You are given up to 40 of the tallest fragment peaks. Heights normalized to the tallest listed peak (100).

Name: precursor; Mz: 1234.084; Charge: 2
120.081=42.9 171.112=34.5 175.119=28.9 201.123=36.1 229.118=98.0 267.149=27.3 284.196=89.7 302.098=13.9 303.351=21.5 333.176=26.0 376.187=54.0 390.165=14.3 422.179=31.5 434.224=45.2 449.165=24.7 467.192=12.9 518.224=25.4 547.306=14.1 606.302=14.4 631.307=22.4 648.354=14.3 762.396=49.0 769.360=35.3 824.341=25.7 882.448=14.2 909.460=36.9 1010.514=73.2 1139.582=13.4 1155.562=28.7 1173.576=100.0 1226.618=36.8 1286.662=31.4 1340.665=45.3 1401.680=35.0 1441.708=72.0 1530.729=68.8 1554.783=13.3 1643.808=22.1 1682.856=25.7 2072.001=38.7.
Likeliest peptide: VEFFGDEIEDIYTFNTLTGEK
Estimated probability: 99%
PTMs: none | Explained intensity: 59% | Bond coverage: 14 of 20 | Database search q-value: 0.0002
Interpreted peaks: 1173.576 (y10), 229.118 (b2), 1010.514 (y9), 1530.729 (y13), 376.187 (b3), 762.396 (y7), 434.224 (y4), 120.081 (imm. F), 909.460 (y8), 201.123 (a2), 1401.680 (y12), 1286.662 (y11), 1155.562 (y10-H2O), 333.176 (y3), 824.341 (b7), 449.165 (int. FGDE), 1643.808 (y14), 648.354 (y6), 547.306 (y5), 302.098 (int. GDE), 467.192 (int. FFGD)

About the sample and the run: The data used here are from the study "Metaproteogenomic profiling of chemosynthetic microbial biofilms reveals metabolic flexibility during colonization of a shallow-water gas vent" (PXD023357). Conditions of this sample: organism: microbial mat metagenome (Epsilon- and Gammaproteobacteria); material: filamentous microbial biofilm; setting: shallow-water marine gas vent, about 3 m depth; extract: total protein, Laemmli buffer and urea, in-gel trypsin digest; method: label-free nanoLC-MS/MS, C18, Q Exactive HF, data-dependent acquisition. enzyme=trypsin.